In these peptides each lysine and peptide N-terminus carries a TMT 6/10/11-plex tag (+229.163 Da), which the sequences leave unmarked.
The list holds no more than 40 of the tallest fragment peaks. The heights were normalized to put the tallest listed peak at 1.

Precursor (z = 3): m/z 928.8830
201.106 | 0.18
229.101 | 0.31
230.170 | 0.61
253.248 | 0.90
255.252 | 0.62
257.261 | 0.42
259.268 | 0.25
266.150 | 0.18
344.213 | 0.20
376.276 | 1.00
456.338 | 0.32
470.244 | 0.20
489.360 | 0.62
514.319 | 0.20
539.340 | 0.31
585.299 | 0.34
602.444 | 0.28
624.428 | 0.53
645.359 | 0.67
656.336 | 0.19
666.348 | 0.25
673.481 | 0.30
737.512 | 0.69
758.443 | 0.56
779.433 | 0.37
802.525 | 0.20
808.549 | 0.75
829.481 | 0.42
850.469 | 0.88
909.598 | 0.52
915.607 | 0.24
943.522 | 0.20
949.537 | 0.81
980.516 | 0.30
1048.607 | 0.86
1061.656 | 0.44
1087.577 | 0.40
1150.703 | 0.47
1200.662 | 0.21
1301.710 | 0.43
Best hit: NIGMIAGGSGITPMLQVIEAILK (probable, 90%)
PTMs: only the fixed ones
Elemental formula: C119[13C]8H220N28[15N]2O34S2
Share of listed intensity explained: 38%
Bonds covered: 15 of 22
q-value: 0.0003
Source protein: NADH-cytochrome b5 reductase (KIW84_041359, A0A9D4XCF2)
Organism: Pisum sativum
What each peak is: {"intact tag": 230.170, "b(1)": 344.213, "y(1)": 376.276, "internal PMLQ": 470.244, "y(2)": 489.360, "b(3)": 514.319, "y(3)": 602.444, "b(4)": 645.359, "y(4)": 673.481, "b(5)": 758.443, "y(5)": 802.525, "b(6)": 829.481, "y(6)": 915.607, "b(8)": 943.522, "b(10)": 1087.577, "b(11)": 1200.662, "b(12)": 1301.710}

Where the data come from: The sample was taken from Lathyrus oleraceus subsp. oleraceus. Conditions of this sample: material: seed protein isolate. Enzyme used for proteolysis: trypsin. For these measurements the instrument was Q Exactive.